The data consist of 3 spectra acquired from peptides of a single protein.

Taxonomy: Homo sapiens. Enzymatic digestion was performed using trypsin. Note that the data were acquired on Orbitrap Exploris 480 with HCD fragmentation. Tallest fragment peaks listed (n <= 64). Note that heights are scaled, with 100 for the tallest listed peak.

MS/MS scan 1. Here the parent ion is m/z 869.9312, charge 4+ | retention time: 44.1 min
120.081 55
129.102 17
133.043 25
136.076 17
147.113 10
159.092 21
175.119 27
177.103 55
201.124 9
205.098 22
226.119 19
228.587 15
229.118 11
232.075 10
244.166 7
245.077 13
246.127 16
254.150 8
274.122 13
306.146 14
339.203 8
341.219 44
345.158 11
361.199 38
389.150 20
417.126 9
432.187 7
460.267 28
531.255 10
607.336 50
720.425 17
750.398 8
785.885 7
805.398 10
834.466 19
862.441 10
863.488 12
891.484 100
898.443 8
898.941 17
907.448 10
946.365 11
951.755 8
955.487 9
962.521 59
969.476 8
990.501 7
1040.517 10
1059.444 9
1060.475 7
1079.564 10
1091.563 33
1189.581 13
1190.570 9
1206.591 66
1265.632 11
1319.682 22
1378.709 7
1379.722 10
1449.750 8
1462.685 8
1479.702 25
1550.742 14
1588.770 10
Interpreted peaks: 175.12 is y(1)+ +R, 361.20 is y(2)+ +W, 460.27 is y(3)+ +V, 607.34 is y(4)+ +F, 720.43 is y(5)+ +L, 834.47 is y(6)+ +N, 891.48 is y(7)+ +G, 962.52 is y(8)+ +A, 1091.56 is y(9)+ +E, 1206.59 is y(10)+ +D, 1319.68 is y(11)+ +L, 1479.70 is y(12)+ +C[Carbamidomethyl], 1550.74 is y(13)+ +A, 205.10 is b(2)+ +GF, 306.15 is b(3)+ +T, 1588.77 is b(16)+, 907.45 is b(18)++ +PQ, 1462.69 is y(12)-NH3+, 345.16 is b(4)-H2O+, 432.19 is b(5)-H2O+, 531.26 is b(6)-H2O+, 785.89 is b(16)-H2O++, 898.44 is b(18)-H2O++, 898.94 is b(18)-NH3++, 990.50 is b(20)-H2O++, 177.10 is a(2)+, 201.12 is DL-CO internal, 226.12 is PQ internal, 229.12 is DL internal, 232.08 is AC[Carbamidomethyl] internal, 245.08 is DE internal, 246.13 is C[Carbamidomethyl]L-CO internal, 274.12 is C[Carbamidomethyl]L internal, 339.20 is PQL internal, 389.15 is C[Carbamidomethyl]LD internal, 120.08 is imm. F, 133.04 is imm. C(cam), 159.09 is imm. W
Proposed peptides: {"GFTGSVADLAFAHLNSPQLAC[Carbamidomethyl]LDEAGNLFVWR": 0.99}

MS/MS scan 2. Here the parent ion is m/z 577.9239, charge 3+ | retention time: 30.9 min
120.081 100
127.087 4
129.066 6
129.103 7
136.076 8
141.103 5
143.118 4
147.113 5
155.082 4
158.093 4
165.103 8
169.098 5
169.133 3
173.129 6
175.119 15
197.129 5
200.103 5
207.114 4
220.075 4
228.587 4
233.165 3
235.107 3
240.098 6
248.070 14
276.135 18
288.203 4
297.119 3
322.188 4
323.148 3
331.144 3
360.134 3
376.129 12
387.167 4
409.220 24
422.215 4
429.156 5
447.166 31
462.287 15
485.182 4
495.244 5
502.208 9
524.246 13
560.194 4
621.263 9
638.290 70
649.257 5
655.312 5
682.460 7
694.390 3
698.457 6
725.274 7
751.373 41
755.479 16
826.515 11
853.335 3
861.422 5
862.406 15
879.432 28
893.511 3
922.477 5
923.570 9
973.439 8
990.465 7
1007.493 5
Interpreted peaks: 175.12 is y(1)+ +R, 322.19 is y(2)+ +F, 409.22 is y(3)+ +S, 524.25 is y(4)+ +D, 638.29 is y(5)+ +N, 751.37 is y(6)+ +I, 879.43 is y(7)+ +Q, 1007.49 is y(8)+ +Q, 248.07 is b(2)+ +SC[Carbamidomethyl], 376.13 is b(3)+ +Q, 447.17 is b(4)+ +A, 725.27 is b(6)+ +MF, 853.34 is b(7)+ +Q, 158.09 is y(1)-NH3+, 621.26 is y(5)-NH3+, 861.42 is y(7)-H2O+, 862.41 is y(7)-NH3+, 990.47 is y(8)-NH3+, 495.24 is y(8)-H2O++, 429.16 is b(4)-H2O+, 560.19 is b(5)-H2O+, 220.08 is a(2)+, 200.10 is QA internal, 207.11 is SF-CO internal, 235.11 is SF internal, 276.14 is FQ internal, 331.14 is QAM internal, 360.13 is C[Carbamidomethyl]QA internal, 120.08 is imm. F
Proposed peptides: {"SC[Carbamidomethyl]QAMFQQINDSFR": 0.99}

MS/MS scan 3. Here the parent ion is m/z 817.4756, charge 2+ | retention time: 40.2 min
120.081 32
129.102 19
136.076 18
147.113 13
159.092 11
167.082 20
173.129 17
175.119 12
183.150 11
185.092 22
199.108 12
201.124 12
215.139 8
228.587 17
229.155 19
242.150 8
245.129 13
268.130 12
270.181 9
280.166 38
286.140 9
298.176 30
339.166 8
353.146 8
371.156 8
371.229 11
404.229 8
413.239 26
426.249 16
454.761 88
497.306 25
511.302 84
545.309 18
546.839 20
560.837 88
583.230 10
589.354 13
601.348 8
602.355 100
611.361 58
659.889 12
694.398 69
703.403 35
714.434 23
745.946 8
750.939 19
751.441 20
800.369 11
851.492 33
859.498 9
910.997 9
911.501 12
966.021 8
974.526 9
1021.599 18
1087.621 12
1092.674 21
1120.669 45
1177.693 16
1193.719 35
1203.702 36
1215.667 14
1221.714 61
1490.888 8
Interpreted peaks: 229.16 is y(2)+ +LP, 413.24 is y(4)+ +PS, 601.35 is b(5)+, 714.43 is b(6)+ +L, 851.49 is b(7)+ +H, 426.25 is b(7)++, 454.76 is b(8)++ +G, 1021.60 is b(9)+ +L, 511.30 is b(9)++, 1120.67 is b(10)+ +V, 560.84 is b(10)++, 1221.71 is b(11)+ +T, 611.36 is b(11)++, 659.89 is b(12)++ +P, 703.40 is b(13)++ +S, 298.18 is y(3)-H2O+, 1203.70 is b(11)-H2O+, 602.36 is b(11)-H2O++, 694.40 is b(13)-H2O++, 750.94 is b(14)-H2O++, 1092.67 is a(10)+, 1193.72 is a(11)+, 167.08 is PS-H2O internal, 173.13 is LS-CO internal, 185.09 is PS internal, 199.11 is TP internal, 201.12 is LS internal, 268.13 is TPS-H2O internal, 270.18 is GLV internal, 286.14 is TPS internal, 371.23 is GLVT internal, 751.44 is b(14)-H2O++ 13C
Proposed peptides: {"RLSLMLHGLVTPSLP": 0.99}

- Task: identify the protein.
  Enhancer of mRNA-decapping protein 4 (EDC4, Q6P2E9).

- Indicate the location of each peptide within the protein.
  GFTGSVADLAFAHLNSPQLACLDEAGNLFVWR (174-205), SCQAMFQQINDSFR (1129-1142), RLSLMLHGLVTPSLP (1387-1401).

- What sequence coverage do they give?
  Coverage: 61 of 1401 residues, 4%.